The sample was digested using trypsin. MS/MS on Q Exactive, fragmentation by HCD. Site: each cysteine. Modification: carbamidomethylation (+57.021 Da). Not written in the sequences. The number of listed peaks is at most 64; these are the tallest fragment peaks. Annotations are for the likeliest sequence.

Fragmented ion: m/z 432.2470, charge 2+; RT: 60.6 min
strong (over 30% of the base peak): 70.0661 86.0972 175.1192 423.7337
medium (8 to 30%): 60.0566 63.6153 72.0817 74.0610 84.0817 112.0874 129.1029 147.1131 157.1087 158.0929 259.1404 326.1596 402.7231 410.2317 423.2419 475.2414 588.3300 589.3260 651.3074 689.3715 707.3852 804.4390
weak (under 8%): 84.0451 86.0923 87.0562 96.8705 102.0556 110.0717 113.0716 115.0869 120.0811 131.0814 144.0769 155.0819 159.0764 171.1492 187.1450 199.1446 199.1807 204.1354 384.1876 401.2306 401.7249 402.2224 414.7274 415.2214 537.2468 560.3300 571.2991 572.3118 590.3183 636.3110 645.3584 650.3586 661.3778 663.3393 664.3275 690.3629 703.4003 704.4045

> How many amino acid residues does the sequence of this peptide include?
Number of residues: 7.

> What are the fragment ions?
y1 +R 175.1192, y5 650.3586, y6 +G 707.3852, b4 475.2414, b5 +L 588.3300, b6 +T 689.3715, y1-H2O 157.1087, y1-NH3 158.0929, y2-NH3 259.1404, y6-NH3 690.3629, b5-NH3 571.2991, a5 560.3300, a6 661.3778, prec-H2O++ 423.2419, prec-NH3++ 423.7337, imm T 74.0610, imm L/I 86.0972, imm N 87.0562, imm R-NH3 112.0874, imm F 120.0811

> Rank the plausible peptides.
RGNFLTR
Confidence: very strong

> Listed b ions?
b4, b5 and b6.

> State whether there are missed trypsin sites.
1, on the C-terminal side of R1.

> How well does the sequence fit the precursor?
The computed m/z is 432.2459; the error is therefore +2.4 ppm.

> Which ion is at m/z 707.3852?
m/z 707.3852 is assigned as y6, that is, the last 6 residues (GNFLTR), charge 1+.